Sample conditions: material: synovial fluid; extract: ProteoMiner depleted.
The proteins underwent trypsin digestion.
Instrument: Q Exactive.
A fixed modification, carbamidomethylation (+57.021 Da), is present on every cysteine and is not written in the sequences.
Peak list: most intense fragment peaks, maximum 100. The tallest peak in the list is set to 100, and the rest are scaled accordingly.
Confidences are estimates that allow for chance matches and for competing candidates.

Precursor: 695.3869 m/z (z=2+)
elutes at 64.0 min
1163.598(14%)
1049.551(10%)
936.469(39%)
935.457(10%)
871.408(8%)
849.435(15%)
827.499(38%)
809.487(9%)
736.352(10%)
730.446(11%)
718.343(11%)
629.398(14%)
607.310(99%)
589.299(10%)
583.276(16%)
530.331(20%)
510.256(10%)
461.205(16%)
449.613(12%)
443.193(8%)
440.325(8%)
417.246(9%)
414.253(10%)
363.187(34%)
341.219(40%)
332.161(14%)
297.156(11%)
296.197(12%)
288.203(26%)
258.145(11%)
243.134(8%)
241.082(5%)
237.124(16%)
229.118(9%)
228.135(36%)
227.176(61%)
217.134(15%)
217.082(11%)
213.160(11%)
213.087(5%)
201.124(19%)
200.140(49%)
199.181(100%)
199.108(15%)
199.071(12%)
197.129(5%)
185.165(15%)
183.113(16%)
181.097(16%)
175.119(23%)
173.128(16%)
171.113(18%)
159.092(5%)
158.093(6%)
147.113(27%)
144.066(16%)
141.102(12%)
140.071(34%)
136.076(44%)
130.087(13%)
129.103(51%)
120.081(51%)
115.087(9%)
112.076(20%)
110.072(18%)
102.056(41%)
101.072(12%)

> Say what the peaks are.
147.113 is y1; 363.187 is y3; 510.256 is y4; 607.310 is y5; 736.352 is y6; 849.435 is y7; 936.469 is y8; 1049.551 is y9; 1163.598 is y10; 227.176 is b2; 341.219 is b3; 129.103 is y1-H2O; 130.087 is y1-NH3; 258.145 is y2-H2O; 589.299 is y5-H2O; 718.343 is y6-H2O; 199.181 is a2; 332.161 is int(PFS); 461.205 is int(EPFS); 102.056 is imm(E); 120.081 is imm(F)

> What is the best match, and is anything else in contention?
LLNLSLEPFSEK
ID confidence: secure
Runners-up: none in contention

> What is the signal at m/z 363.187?
m/z 363.187 is assigned as y3, that is, the last 3 residues (SEK), charge 1+.

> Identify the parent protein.
Protein-glutamine gamma-glutamyltransferase 2 (TGM2, F7DA17), residues 529 to 540.